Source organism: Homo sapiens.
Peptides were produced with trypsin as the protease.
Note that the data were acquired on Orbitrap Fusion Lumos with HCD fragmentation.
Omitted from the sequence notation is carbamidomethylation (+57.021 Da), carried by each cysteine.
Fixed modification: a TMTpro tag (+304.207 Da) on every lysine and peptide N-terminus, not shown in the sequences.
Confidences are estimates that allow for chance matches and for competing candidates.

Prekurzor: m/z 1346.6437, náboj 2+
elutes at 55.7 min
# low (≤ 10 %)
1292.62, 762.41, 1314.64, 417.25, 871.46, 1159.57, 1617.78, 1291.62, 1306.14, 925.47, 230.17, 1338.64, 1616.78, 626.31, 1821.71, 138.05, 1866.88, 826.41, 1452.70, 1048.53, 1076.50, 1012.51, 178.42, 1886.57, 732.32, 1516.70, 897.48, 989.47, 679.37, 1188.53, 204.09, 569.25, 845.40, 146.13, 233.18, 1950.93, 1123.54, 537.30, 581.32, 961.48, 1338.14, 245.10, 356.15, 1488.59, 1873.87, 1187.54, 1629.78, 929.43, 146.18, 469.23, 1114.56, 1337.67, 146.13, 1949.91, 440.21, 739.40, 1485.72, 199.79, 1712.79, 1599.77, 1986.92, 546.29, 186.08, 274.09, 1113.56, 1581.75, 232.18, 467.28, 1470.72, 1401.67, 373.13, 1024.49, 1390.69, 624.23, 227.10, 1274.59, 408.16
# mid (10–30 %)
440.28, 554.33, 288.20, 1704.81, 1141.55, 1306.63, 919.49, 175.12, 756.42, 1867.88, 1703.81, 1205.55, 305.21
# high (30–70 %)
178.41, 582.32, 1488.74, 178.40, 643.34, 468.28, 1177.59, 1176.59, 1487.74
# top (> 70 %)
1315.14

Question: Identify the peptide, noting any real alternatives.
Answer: YNPM[+15.9949]YSEPVDQEYLPEELR (very high, 99%)

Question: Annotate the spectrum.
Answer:
582.32 b2
1488.74 y12 M+1
643.34 y5
468.28 b1
1177.59 y9 M+1
1176.59 y9
1487.74 y12
440.28 a1
554.33 a2
288.20 y2
1704.81 y14 M+1
1141.55 b7-CH4SO
919.49 y7
175.12 y1
756.42 y6
1867.88 y15 M+1
1703.81 y14
1205.55 b7
305.21 tag ion
1292.62 y10 M+1
762.41 b4-CH4SO
1314.64 parent-CH4SO 2+
417.25 y3
1159.57 y9-NH3
1617.78 y13 M+1
1291.62 y10
925.47 b5-CH4SO
1338.64 parent-NH3 2+ M+1
1616.78 y13
626.31 y5-NH3
1866.88 y15
826.41 b4
1452.70 b10-CH4SO
1048.53 y8
1076.50 b6
1012.51 b6-CH4SO
732.32 internal PVDQEY
1516.70 b10
989.47 b5
679.37 b3
1188.53 b7-NH3
569.25 internal PVDQE
1950.93 y16-CH4SO M+1
961.48 a5
1338.14 parent-NH3 2+
245.10 internal PM[+15.9949]
356.15 internal PEE
1187.54 b7-H2O
469.23 internal LPEE
1337.67 b9-CH4SO
1949.91 y16-CH4SO
440.21 internal PVDQ
739.40 y6-NH3
546.29 y4
1470.72 y12-NH3
1401.67 b9
373.13 internal DQE
1390.69 y11
624.23 internal PM[+15.9949]YSE
227.10 internal EP
1274.59 y10-NH3
408.16 internal PM[+15.9949]Y

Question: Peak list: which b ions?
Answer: b1, b2, b3, b4, b5, b6, b7, b9 and b10.

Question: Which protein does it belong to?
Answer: ATPase WRNIP1 (WRNIP1, Q96S55), residues 637 to 655.

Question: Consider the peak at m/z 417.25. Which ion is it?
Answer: The ion y3 gives the peak at m/z 417.25; it corresponds to the last 3 residues (ELR), charge 1+.

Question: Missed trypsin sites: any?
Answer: The peptide contains none.